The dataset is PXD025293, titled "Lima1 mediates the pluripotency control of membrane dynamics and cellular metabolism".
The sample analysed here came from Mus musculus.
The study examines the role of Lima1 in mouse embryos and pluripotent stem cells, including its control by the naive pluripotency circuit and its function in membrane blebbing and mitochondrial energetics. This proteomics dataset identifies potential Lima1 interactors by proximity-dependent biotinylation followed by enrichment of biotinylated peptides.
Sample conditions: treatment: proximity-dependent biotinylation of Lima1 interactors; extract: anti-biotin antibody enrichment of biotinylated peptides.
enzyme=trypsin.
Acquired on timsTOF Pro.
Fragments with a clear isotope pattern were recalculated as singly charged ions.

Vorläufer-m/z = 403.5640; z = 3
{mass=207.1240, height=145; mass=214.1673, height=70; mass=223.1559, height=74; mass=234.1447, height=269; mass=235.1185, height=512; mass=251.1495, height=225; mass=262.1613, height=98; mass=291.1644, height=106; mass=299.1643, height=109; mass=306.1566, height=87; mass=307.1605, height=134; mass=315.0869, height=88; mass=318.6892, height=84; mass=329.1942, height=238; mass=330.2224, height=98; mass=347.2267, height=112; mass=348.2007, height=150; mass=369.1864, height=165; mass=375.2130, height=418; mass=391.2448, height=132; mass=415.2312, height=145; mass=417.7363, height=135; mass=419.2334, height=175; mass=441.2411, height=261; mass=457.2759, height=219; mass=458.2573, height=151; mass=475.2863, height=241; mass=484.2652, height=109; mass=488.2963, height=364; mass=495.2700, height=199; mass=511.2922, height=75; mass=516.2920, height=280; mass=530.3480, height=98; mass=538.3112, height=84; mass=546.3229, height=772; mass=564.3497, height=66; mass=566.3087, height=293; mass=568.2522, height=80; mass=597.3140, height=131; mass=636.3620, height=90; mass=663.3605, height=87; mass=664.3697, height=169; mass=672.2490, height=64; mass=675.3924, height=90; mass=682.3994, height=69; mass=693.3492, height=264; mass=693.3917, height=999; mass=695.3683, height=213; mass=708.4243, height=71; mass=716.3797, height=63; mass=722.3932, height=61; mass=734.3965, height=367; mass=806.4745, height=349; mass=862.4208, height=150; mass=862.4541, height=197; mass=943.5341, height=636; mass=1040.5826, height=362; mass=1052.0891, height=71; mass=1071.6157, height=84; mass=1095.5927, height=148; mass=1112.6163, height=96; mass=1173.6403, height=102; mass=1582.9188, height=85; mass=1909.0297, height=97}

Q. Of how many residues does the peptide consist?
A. 11 residues long.

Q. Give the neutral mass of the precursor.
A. (m/z − 1.00728) × 3 = 1207.670 Da.

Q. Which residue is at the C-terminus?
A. Residue: lysine (K).

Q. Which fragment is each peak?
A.
ion	m/z
y2 +SK	234.1447
y3 +L	347.2267
y4 +Q	475.2863
y5 +A	546.3229
y6 +F	693.3917
y7 +L	806.4745
y8 +H	943.5341
y9 +P	1040.5826
b5	516.2920
b6 +F	663.3605
b7 +A	734.3965
b8 +Q	862.4541
y4-H2O	457.2759
y4-NH3	458.2573
b7-H2O	716.3797
a5	488.2963
int PH-CO	207.1240
int HL-CO	223.1559
int PH	235.1185
int HL	251.1495
int APH	306.1566
int PHL	348.2007
int PHLF	495.2700
int PHLFA	566.3087

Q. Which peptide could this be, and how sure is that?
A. {"PAPHLFAQLSK": "99%"}

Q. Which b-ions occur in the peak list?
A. b5, b6, b7 and b8.